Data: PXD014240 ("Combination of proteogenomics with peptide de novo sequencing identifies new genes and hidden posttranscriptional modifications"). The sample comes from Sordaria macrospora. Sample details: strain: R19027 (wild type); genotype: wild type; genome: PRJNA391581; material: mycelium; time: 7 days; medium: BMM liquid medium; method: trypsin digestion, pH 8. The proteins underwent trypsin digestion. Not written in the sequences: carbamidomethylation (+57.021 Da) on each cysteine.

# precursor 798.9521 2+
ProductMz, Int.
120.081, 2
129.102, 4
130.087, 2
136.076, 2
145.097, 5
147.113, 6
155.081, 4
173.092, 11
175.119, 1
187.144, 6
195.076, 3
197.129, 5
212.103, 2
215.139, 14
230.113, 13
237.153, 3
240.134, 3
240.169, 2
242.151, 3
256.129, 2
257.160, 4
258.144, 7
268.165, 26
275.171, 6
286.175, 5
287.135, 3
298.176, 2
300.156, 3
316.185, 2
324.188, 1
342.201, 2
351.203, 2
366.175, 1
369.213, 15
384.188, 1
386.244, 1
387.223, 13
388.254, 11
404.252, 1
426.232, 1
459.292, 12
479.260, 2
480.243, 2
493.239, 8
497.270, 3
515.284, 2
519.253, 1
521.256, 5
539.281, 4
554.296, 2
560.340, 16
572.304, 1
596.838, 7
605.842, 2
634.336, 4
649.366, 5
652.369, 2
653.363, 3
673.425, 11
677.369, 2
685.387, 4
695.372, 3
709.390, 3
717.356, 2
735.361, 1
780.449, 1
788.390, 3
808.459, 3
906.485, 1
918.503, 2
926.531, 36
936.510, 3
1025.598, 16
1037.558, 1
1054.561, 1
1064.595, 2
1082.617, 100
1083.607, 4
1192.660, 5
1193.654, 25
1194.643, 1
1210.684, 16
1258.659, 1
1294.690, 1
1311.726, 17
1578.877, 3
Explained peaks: 147.113 is y1+ +K; 275.171 is y2+ +Q; 388.254 is y3+ +L; 459.292 is y4+ +A; 560.340 is y5+ +T; 673.425 is y6+ +L; 926.531 is y9+ +N(-nh3)GV; 1025.598 is y10+ +V; 1082.617 is y11+ +G; 1210.684 is y12+ +Q; 605.842 is y12++; 1311.726 is y13+ +T; 173.092 is b2+ +AT; 286.175 is b3+ +L; 387.223 is b4+ +T; 515.284 is b5+ +Q; 572.304 is b6+ +G; 1037.558 is b11+; 129.102 is y1-H2O+; 130.087 is y1-NH3+; 257.160 is y2-H2O+; 258.144 is y2-NH3+; 1192.660 is y12-H2O+; 1193.654 is y12-NH3+; 596.838 is y12-H2O++; 1294.690 is y13-NH3+; 155.081 is b2-H2O+; 268.165 is b3-H2O+; 369.213 is b4-H2O+; 497.270 is b5-H2O+; 554.296 is b6-H2O+; 653.363 is b7-H2O+; 145.097 is a2+; 187.144 is int. TL-CO; 197.129 is int. TL-H2O; 212.103 is int. TQ-H2O; 215.139 is int. TL; 230.113 is int. TQ; 242.151 is int. LQ; 287.135 is int. TQG; 298.176 is int. TLT-H2O; 316.185 is int. TLT
Rank 1: ATLTQGVN(-nh3)GVLTALQK (confidence 0.70)